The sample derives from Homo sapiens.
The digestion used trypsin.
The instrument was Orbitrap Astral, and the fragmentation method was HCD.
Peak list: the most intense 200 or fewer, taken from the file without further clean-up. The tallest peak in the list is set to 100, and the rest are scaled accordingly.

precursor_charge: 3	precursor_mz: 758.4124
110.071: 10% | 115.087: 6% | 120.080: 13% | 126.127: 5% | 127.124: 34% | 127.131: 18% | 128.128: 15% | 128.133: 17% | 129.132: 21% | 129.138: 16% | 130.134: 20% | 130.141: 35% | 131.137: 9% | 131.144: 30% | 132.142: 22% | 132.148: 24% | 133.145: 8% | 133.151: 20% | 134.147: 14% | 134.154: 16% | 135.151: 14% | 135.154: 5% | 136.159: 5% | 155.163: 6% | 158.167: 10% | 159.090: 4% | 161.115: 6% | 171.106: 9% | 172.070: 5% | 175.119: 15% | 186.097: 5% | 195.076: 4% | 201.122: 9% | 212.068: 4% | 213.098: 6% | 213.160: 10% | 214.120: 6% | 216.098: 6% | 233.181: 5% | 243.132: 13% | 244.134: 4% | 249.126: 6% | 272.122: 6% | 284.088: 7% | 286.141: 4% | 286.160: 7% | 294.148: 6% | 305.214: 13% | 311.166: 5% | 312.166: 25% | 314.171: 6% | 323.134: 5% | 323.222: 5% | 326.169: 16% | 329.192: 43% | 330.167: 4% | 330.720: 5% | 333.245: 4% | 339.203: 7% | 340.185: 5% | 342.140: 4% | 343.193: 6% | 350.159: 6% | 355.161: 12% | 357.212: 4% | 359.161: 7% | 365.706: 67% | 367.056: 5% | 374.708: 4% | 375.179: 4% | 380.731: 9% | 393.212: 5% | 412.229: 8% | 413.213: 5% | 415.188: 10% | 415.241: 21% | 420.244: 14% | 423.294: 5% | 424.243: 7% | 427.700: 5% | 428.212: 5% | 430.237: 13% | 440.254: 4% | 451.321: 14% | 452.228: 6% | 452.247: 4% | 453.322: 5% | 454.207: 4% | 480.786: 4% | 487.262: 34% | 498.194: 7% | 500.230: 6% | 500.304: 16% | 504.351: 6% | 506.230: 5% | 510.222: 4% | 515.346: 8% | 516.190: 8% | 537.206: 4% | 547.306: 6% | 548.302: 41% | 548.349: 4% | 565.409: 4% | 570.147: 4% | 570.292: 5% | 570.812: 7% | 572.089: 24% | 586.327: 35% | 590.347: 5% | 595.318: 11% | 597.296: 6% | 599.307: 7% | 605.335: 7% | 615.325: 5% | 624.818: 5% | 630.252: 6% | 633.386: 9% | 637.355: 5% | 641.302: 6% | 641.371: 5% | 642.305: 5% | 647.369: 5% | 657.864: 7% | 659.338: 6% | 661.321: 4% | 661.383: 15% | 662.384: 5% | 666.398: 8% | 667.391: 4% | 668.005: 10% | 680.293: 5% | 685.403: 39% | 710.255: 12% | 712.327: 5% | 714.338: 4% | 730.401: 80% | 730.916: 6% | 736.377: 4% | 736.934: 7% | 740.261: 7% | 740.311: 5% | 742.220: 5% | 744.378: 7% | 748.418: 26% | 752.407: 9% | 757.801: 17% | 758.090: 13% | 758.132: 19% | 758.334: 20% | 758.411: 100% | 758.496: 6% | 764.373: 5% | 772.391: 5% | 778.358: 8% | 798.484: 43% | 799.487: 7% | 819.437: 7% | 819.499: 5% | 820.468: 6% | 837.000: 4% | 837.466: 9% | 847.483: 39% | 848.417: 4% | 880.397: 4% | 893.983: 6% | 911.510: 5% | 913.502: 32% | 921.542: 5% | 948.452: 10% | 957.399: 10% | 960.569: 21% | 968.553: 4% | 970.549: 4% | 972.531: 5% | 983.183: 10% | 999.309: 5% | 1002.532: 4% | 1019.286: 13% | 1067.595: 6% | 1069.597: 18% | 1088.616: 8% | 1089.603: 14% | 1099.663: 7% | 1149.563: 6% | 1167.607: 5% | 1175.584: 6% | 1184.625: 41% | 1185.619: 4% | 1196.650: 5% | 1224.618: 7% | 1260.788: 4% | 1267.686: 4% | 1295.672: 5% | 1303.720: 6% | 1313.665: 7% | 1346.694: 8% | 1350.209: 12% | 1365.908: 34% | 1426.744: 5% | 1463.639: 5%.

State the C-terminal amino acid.
R, arginine.

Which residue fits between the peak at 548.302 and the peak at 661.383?
The interval measures 113.081 and matches leucine or isoleucine (L/I), residue mass 113.084.

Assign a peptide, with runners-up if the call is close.
[TMTpro]-DQLSVLEN[Deamidated]GVDIVVGTPGR 0.99

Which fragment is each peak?
126.13 (reporter), 127.12 (reporter), 127.13 (reporter), 128.13 (reporter), 128.13 (reporter), 129.13 (reporter), 129.14 (reporter), 130.13 (reporter), 130.14 (reporter), 131.14 (reporter), 131.14 (reporter), 132.14 (reporter), 132.15 (reporter), 133.15 (reporter), 133.15 (reporter), 134.15 (reporter), 134.15 (reporter), 135.15 (reporter), 135.15 (reporter), 175.12 (y1), 201.12 (internal LS), 213.16 (internal VL), 243.13 (internal LE), 244.13 (internal LE+i), 272.12 (internal N[Deamidated]GV), 305.21 (intact tag), 312.17 (y3-NH3), 329.19 (y3), 357.21 (internal VVGT), 412.23 (y4-H2O), 413.21 (y4-NH3), 420.24 (b1), 430.24 (y4), 487.26 (y5), 548.30 (b2), 586.33 (y6), 633.39 (a3), 661.38 (b3), 662.38 (b3+i), 667.39 (y7-H2O), 685.40 (y7), 730.40 (b4-H2O), 748.42 (b4), 752.41 (parent-H2O³⁺), 758.41 (parent³⁺), 798.48 (y8), 799.49 (y8+i), 847.48 (b5), 913.50 (y9), 960.57 (b6), 1069.60 (y11), 1089.60 (b7), 1167.61 (y12-NH3), 1184.63 (y12), 1185.62 (y12+i), 1295.67 (y13-H2O), 1313.67 (y13), 1426.74 (y14)

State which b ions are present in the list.
b1, b2, b3, b4, b5, b6 and b7.